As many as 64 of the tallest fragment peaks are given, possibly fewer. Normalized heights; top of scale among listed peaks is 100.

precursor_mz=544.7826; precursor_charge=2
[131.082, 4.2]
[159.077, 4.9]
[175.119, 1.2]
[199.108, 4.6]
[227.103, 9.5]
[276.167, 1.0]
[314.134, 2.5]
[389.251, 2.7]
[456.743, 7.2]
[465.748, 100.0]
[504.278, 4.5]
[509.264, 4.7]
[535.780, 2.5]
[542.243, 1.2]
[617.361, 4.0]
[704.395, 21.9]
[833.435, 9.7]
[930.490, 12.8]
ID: ASPESLDLTR
P(correct): 99%
Other candidates: none in contention
PTMs: none | Formula: C45H77N13O18 | Precursor mass error: -0.3 ppm | Intensity explained: 100% | Cleavages seen: 9 of 9 | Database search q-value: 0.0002 | Protein's organism: Mus musculus | Precursor neutral mass: 1087.551 Da | Order not fixed by the main ion series: none
Ions assigned: 175.119 [y1], 276.167 [y2], 389.251 [y3], 504.278 [y4], 617.361 [y5], 704.395 [y6], 833.435 [y7], 930.490 [y8], 465.748 [y8(2+)], 509.264 [y9(2+)], 159.077 [b2], 456.743 [y8-H2O(2+)], 131.082 [a2], 535.780 [precursor-H2O(2+)], 199.108 [internal PE-CO], 227.103 [internal PE], 314.134 [internal SPE], 542.243 [internal PESLD]

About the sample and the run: Species of origin: Mus musculus. Nuclei isolated from liver or hippocampus; PROX1 or control IgG immunoprecipitation on Protein A/G beads; trypsin digestion by autoSP3; nanoLC C18 60 min gradient, Orbitrap Exploris 480, data-dependent acquisition, MaxQuant label-free quantification. Conditions of this sample: strain: C57BL/6N; extract: nuclear lysate immunoprecipitation. The peptides result from digestion with trypsin. Instrument: Orbitrap Exploris 480, HCD.